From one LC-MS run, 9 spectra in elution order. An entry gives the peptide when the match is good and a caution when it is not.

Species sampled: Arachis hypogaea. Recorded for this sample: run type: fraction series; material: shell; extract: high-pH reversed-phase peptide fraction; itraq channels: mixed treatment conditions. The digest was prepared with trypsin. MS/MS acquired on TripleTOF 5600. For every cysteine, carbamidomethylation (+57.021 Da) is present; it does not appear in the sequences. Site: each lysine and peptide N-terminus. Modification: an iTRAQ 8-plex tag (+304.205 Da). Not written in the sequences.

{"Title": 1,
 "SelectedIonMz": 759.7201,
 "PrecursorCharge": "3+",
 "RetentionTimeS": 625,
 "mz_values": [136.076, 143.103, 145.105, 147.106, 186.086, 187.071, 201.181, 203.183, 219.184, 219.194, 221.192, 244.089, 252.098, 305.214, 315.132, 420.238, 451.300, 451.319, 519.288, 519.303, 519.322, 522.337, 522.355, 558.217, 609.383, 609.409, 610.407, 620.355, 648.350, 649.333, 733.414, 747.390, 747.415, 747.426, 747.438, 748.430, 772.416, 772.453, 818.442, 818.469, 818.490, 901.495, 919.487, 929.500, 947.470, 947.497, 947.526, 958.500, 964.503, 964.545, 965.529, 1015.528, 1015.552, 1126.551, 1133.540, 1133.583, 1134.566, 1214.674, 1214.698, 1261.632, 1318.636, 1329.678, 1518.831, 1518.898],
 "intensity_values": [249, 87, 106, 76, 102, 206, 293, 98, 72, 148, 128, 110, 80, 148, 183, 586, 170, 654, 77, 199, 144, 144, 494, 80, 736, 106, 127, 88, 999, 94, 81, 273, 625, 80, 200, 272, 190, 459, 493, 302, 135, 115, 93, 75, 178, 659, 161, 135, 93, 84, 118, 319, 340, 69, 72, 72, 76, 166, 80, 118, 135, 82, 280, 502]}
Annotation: 136.076 imm Y | 186.086 int QG | 187.071 int GQ(+0.98) | 305.214 cleaved tag | 315.132 int EQG | 420.238 b1 | 451.319 y1 | 519.303 b2 | 522.355 y2 | 609.383 y3 | 620.355 a3 | 648.350 b3 | 747.415 b4 | 772.453 y4 | 818.469 b5 | 901.495 y5 | 929.500 b6-H2O | 947.497 b6 | 958.500 y6 | 1015.528 y7 | 1126.551 y8-H2O | 1261.632 b9 | 1318.636 b10 | 1329.678 y10
Peptide matches:
1) DVEVAEQGQ(+0.98)GGEYSAK isolated at M+1 (uncertain)
2) DVEVAEQ(+0.98)GQGGEYSAK isolated at M+1 (uncertain)
Precursor neutral mass: 2276.138 Da (M+1 peak)

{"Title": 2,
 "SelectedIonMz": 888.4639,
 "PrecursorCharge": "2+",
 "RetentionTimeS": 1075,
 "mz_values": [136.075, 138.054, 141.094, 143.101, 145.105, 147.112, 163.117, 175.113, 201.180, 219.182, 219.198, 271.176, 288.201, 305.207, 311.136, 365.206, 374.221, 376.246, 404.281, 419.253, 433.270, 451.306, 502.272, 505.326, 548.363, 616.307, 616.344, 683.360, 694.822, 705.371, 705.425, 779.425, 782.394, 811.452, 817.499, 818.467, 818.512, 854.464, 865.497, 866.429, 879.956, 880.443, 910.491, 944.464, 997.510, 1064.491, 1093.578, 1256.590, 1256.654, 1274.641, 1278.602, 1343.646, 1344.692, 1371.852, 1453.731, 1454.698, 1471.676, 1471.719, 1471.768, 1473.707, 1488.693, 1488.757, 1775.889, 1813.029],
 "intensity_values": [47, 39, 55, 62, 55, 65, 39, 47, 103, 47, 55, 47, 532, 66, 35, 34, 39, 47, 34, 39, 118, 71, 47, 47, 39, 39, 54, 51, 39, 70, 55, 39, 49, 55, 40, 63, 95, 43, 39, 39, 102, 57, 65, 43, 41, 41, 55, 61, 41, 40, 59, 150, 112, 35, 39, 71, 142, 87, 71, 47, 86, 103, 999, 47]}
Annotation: 136.075 imm Y | 271.176 y2-NH3 | 288.201 y2 | 433.270 b1 | 616.344 y5 | 683.360 b3 | 866.429 y7 | 879.956 prec-NH3++ | 910.491 b5 | 997.510 b6 | 1093.578 y9 | 1274.641 b8 | 1343.646 y11 | 1471.719 b10-NH3 | 1488.757 b10
Peptide matches:
1) QSYQVSYNVDLR (secure)
Modified residues: only the fixed ones | Error: -1.4 ppm | Precursor neutral mass: 1774.913 Da | Termini: one end was not made by the enzyme

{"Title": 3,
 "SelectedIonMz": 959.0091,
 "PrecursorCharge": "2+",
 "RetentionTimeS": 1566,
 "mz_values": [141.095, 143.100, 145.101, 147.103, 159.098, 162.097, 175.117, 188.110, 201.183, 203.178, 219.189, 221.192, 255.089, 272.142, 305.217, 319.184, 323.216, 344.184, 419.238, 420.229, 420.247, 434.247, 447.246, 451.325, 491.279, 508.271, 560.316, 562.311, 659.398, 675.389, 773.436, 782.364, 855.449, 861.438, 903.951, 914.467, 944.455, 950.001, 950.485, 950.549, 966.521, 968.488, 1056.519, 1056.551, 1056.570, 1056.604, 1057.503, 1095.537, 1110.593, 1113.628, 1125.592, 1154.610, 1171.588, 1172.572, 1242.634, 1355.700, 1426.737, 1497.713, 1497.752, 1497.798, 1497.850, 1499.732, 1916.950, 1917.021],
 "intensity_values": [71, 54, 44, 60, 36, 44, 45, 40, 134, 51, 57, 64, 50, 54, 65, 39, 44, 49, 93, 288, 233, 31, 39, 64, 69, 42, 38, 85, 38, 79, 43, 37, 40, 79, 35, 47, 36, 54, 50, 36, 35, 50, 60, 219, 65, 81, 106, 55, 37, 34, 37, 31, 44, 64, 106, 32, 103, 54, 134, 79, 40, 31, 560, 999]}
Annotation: 175.117 y1 | 420.247 b1 | 491.279 b2 | 560.316 y5 | 562.311 b3 | 675.389 b4 | 950.001 prec-H2O++ | 950.485 prec-NH3++ | 1056.551 y9 | 1171.588 y10 | 1242.634 y11 | 1355.700 y12 | 1426.737 y13 | 1497.752 y14
Peptide matches:
1) N(+0.98)AAIAN(+0.98)SYFVASINR (secure)
Modified residues: deamidation on N1 and deamidation on N6 | Error: +4.7 ppm | Protein match: Beta-ureidopropionase (Ahy_A03g011825, A0A445DRU5) | Protein positions: 296-310 | Precursor neutral mass: 1916.004 Da

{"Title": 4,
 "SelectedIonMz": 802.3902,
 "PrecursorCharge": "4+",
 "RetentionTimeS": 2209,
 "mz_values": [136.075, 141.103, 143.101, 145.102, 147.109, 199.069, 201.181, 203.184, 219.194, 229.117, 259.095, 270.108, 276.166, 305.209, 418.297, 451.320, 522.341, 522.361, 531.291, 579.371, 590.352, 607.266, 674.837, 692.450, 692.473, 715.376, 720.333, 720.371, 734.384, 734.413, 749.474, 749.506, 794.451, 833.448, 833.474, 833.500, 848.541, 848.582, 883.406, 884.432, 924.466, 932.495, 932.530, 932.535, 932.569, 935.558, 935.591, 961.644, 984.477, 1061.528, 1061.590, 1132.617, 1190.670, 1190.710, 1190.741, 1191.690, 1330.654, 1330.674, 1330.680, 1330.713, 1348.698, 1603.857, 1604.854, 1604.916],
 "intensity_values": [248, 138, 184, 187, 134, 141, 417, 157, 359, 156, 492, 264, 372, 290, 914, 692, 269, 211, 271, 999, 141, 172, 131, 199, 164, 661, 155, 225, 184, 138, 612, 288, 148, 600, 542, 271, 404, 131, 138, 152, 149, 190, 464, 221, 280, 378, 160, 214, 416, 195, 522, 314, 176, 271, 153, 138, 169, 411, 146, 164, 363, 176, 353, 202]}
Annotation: 136.075 imm Y | 276.166 y2 | 418.297 b1 | 607.266 y5 | 883.406 y7 | 924.466 b15++ | 984.477 y8
Peptide matches:
1) IPDSFRPPSN(+0.98)TGSGEFEVTYLDTDTR (uncertain)
2) IPDSFRPPSNTGSGEFEVTYLDTDTR isolated at M+1 (outside chance)
Deamidation and a 13C precursor both add about 1 Da.
Precursor neutral mass: 3205.532 Da

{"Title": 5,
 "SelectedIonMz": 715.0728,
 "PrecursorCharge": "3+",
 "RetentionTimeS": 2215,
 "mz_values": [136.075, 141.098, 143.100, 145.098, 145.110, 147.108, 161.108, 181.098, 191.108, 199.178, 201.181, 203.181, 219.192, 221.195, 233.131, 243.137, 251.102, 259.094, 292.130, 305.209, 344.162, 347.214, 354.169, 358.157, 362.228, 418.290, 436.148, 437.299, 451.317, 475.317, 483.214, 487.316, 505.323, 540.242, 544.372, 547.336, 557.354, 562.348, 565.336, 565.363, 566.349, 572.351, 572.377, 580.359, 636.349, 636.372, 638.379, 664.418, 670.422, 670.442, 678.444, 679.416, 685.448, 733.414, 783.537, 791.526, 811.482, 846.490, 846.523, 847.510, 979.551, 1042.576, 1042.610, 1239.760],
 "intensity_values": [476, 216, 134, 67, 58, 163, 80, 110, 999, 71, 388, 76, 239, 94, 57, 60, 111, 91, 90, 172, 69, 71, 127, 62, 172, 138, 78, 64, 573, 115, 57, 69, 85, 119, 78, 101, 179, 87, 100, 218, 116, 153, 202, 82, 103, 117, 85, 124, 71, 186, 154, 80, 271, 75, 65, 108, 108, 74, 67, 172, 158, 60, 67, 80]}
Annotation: 305.209 cleaved tag | 418.290 b1 | 451.317 y1 | 487.316 b2-H2O | 505.323 b2 | 562.348 y2-NH3 | 636.372 b3 | 733.414 b4 | 846.490 b5 | 979.551 y6
Peptide matches:
1) ISMPIMIAPTAMQK isolated at M+3 (favoured)
2) ISMPIMIAPTAMQ(+0.98)K isolated at M+2 (outside chance)
3) ISMPIM(+15.99)VAPTAMQK isolated at M+1 (outside chance)
Precursor neutral mass: 2142.197 Da (M+3 peak)

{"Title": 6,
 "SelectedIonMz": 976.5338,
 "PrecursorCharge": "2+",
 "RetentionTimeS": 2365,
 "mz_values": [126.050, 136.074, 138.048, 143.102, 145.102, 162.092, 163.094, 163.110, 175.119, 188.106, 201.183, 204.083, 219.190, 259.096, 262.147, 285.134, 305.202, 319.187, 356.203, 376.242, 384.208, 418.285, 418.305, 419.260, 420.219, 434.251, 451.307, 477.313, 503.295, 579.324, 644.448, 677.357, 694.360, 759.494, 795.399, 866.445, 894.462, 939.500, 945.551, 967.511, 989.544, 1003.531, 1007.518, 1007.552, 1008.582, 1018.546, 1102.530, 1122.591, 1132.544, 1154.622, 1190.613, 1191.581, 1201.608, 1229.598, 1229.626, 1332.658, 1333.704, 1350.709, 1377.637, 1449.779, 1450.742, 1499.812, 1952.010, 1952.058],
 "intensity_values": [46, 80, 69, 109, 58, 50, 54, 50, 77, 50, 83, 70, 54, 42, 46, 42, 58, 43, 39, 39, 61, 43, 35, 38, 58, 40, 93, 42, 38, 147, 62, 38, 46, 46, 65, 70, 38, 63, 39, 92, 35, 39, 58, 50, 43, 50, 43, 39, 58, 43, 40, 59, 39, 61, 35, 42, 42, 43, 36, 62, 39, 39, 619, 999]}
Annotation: 136.074 imm Y | 175.119 y1 | 579.324 y4 | 694.360 y5 | 795.399 y6 | 894.462 y7 | 989.544 y8-H2O | 1007.552 y8 | 1122.591 y9 | 1332.658 y11-H2O | 1350.709 y11 | 1449.779 y12 | 1952.058 prec
Peptide matches:
1) PTVEVDLVTDQLYR (probable)
Modified residues: only the fixed ones | Error: -2.0 ppm | Precursor neutral mass: 1951.053 Da | Termini: one end was not made by the enzyme

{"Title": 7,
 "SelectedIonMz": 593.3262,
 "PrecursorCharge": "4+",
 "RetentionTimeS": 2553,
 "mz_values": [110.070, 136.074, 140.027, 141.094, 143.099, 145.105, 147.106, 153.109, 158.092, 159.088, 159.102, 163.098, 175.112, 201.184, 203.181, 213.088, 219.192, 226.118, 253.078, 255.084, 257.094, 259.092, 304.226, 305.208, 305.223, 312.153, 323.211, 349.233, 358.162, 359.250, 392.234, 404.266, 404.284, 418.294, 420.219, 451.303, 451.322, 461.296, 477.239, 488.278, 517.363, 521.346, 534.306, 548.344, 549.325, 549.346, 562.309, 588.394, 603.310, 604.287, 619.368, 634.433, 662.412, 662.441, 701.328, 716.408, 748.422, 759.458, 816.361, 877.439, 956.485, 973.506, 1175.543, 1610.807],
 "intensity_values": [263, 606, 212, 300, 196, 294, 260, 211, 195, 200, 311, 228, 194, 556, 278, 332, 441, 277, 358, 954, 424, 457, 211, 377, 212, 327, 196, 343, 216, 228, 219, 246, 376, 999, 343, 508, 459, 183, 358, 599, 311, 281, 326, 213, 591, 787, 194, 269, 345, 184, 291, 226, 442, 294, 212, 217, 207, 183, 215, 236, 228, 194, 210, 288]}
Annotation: 158.092 y1-NH3 | 358.162 int ELD | 418.294 b1 | 488.278 y4 | 521.346 a2 | 549.346 b2 | 603.310 y5 | 634.433 a3 | 662.412 b3 | 956.485 y8-NH3 | 973.506 y8 | 1175.543 y10 | 1610.807 y14
Peptide matches:
1) LMLPPPQISDQELDEIAR isolated at M+1 (probable)
Modified residues: only the fixed ones | Precursor neutral mass: 2369.276 Da (M+1 peak)

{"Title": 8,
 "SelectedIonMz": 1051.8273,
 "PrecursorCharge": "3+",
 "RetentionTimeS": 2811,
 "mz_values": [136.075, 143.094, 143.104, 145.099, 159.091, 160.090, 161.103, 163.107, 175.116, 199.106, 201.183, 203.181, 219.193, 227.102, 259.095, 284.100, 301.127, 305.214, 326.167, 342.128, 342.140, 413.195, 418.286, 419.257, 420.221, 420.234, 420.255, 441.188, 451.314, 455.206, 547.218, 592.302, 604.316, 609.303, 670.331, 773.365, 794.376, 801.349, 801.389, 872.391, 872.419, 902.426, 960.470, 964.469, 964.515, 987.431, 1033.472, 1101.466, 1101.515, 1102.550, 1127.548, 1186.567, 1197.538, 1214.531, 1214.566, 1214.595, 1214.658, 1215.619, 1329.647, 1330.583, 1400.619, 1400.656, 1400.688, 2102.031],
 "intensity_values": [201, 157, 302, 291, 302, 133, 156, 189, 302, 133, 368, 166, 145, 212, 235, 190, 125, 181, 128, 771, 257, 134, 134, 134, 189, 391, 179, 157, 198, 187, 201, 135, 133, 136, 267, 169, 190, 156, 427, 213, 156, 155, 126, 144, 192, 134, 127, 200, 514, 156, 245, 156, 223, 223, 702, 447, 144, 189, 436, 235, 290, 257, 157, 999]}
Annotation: 136.075 imm Y | 159.091 imm W | 175.116 y1 | 342.128 int PED | 420.234 b1 | 670.331 b3 | 794.376 y6 | 801.389 b4 | 964.469 y8 | 1101.515 b6 | 1127.548 y9 | 1197.538 b7-NH3 | 1214.566 y10 | 1214.595 b7 | 1400.656 y12
Peptide matches:
1) N(+0.98)SYMWNLPEDVVAN(+0.98)SYGLQYEQAR (uncertain)
Precursor neutral mass: 3152.460 Da

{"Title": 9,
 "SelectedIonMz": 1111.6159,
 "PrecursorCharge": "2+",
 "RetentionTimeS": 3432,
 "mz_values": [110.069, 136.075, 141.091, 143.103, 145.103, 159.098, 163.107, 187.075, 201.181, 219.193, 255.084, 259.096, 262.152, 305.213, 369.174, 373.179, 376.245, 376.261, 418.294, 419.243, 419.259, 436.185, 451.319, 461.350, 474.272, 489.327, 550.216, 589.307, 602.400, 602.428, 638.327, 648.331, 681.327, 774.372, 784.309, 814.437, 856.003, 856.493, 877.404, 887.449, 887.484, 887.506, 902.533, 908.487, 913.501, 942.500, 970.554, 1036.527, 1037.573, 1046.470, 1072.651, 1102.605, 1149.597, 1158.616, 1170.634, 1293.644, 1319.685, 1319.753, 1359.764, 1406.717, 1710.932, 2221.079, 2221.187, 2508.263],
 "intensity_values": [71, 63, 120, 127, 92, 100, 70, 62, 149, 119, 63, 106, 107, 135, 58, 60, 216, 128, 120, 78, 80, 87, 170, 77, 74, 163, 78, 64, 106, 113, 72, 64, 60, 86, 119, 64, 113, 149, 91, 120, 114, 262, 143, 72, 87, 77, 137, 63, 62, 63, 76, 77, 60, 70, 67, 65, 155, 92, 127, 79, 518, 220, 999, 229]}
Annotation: 305.213 cleaved tag | 376.245 b1 | 489.327 b2 | 602.428 b3 | 902.533 b6 | 1036.527 y8 | 1072.651 b8 | 1102.605 prec-NH3++ | 1149.597 y9 | 1319.685 y11
Peptide matches:
1) ALINADGIIEQTFLWGR isolated at M+1 (uncertain)
Precursor neutral mass: 2221.217 Da (M+1 peak)